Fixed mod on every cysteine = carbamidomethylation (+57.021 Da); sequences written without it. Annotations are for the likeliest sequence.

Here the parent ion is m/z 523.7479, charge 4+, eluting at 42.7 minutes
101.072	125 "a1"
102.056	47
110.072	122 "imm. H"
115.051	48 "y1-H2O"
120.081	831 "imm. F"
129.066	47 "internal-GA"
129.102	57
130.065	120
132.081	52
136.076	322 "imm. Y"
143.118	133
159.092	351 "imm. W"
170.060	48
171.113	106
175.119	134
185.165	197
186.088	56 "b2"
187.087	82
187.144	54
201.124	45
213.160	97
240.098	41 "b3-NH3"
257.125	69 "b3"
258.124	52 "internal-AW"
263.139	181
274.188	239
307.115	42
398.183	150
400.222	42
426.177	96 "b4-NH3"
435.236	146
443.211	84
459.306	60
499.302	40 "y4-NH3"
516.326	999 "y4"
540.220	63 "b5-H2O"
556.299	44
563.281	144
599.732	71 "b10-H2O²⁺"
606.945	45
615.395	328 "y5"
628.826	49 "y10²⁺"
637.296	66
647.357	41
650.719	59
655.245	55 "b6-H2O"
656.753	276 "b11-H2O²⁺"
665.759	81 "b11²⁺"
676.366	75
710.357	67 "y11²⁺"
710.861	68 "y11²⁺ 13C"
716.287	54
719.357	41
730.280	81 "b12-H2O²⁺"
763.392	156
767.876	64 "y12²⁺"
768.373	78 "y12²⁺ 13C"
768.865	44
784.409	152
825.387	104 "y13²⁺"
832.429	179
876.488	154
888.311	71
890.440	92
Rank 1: QGAWDDYDHQNFVKVRN
Confidence in the match: 0.99
Could also be: n/a
Chemical formula: C92H130N28O29
Calculated mass: 2090.9559 Da
Error: +3.2 ppm
Protein's organism: Homo sapiens
Precursor neutral mass: 2090.962 Da

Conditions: Species: Homo sapiens. The sample: strain: Jurkat; extract: K-GG peptide immunoprecipitation; method: SILAC triple labelling (light/medium/heavy), basic reversed-phase fractionation; fraction: basic reversed-phase fraction 5. Fragmentation | HCD.